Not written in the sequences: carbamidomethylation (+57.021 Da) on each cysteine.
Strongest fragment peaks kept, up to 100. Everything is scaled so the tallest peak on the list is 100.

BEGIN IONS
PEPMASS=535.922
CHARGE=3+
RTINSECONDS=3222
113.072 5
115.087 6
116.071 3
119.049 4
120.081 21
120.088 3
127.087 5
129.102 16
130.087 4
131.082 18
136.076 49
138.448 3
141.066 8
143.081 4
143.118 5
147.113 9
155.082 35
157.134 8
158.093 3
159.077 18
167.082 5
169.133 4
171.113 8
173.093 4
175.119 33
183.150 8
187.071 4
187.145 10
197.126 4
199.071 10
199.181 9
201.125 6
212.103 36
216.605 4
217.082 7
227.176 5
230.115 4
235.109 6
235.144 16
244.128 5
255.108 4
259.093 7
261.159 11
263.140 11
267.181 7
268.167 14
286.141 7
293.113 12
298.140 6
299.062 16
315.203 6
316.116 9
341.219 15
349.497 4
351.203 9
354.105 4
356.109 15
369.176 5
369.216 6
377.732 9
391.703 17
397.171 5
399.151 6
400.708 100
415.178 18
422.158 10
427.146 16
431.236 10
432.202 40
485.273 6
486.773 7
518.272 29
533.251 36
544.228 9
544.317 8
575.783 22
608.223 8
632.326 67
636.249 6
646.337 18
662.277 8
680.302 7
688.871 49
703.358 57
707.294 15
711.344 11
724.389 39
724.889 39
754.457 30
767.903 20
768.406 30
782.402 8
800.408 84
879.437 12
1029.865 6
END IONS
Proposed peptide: VYEEDAVPGLTPCR (fairly high)
Formula: C69H108N18O24S
Calculated mass: 1604.7505 Da
Explained intensity: 39%
Cleavages seen: 9 of 13
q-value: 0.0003
From protein: Cytochrome b-c1 complex subunit 1, mitochondrial (Uqcrc1, Q9CZ13)
Residues: 256-269
Taxon: Mus musculus
Order not fixed by the main ion series: V1-Y2, E3-D5, P12-C13
What each peak is:
136.076 → immonium Y
158.093 → y1-NH3+
175.119 → y1+
216.605 → y3++
235.144 → a2+
263.140 → b2+
268.167 → int AVP
286.141 → int DAV
316.116 → int EDA
369.216 → int PGLT
391.703 → y7-H2O++
400.708 → y7++
415.178 → y3-NH3+
422.158 → int YEE
432.202 → y3+
533.251 → y4+
636.249 → b5+
646.337 → y5+
703.358 → y6+
707.294 → b6+
782.402 → y7-H2O+
800.408 → y7+

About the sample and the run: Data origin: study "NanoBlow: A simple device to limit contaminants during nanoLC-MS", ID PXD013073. The sample material stems from Mus musculus. Sample details: material: brain tryptic digest; dose: 100 ng peptide injected. Cleaved with trypsin. Acquisition: HCD on Q Exactive.